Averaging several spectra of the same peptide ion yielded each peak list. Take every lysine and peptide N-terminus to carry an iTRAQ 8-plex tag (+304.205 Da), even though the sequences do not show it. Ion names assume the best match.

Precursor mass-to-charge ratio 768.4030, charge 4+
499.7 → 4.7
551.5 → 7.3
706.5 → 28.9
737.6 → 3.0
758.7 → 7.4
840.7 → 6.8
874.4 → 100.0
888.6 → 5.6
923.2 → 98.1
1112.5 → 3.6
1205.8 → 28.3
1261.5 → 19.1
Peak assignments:
923.2 y15^2+
1205.8 y8-NH3
1261.5 b23^2+
Best candidate: GGSTGYDNAVALPAGGRGDEEELVK (60%)

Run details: The material is from Arabidopsis thaliana. These are CID spectra. MS2 resolution: low (0.5 m/z tolerance).